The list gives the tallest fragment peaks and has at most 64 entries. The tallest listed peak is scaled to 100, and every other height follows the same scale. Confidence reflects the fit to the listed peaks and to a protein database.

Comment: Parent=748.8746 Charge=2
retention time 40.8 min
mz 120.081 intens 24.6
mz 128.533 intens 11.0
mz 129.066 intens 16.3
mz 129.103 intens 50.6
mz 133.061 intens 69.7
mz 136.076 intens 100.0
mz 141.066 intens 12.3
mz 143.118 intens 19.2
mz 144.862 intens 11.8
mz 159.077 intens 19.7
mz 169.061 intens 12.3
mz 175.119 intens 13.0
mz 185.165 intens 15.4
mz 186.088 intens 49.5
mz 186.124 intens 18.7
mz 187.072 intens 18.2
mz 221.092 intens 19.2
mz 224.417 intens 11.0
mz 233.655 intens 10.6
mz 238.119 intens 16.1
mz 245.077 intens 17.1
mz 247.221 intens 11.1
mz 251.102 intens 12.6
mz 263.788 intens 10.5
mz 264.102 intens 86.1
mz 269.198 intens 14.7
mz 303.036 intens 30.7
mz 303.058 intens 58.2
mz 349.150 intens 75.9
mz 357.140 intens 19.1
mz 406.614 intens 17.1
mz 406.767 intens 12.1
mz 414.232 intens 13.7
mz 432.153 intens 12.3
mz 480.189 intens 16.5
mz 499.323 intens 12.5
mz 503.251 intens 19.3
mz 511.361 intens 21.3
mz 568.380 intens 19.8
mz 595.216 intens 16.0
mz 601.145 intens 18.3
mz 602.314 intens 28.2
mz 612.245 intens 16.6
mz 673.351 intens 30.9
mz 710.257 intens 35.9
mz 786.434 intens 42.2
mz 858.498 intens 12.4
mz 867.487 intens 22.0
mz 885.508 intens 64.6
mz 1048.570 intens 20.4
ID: DATSKVALVYGQMN
Confidence: 0.99
Alternatives: none in contention
Mods: none
Elemental formula: C64H105N17O22S
Theoretical neutral mass: 1495.7341 Da
Precursor mass error: +0.4 ppm
Matched intensity: 58%
Protein match: ATP synthase F(1) complex subunit beta, mitochondrial (ATP5F1B, P06576)
Location: 260-273
Species: Homo sapiens
Observed mass: 1495.735 Da
Order not shown by the fragments: D1-A2, T3-K5, G11-Q12
Fragment assignments: [(133.061, "y1"), (136.076, "imm Y"), (159.077, "a2"), (169.061, "b2-H2O"), (186.088, "int. GQ"), (187.072, "b2"), (221.092, "int. YG"), (264.102, "y2"), (349.150, "int. YGQ"), (357.140, "b4-H2O"), (432.153, "y4-NH3"), (480.189, "int. YGQM"), (503.251, "b5"), (595.216, "y5-NH3"), (602.314, "b6"), (612.245, "y5"), (673.351, "b7"), (786.434, "b8"), (867.487, "b9-H2O"), (885.508, "b9"), (1048.570, "b10")]

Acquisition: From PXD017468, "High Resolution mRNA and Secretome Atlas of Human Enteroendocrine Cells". The biological source of the sample is Homo sapiens. Conditions of this sample: material: organoid conditioned medium; treatment: forskolin; dose: 10 µM; time: 24 h secretion after 5 days differentiation; extract: 10 kDa filtrate, endogenous peptides. The digestion used trypsin. Fragmentation by HCD; spectra measured on Q Exactive HF.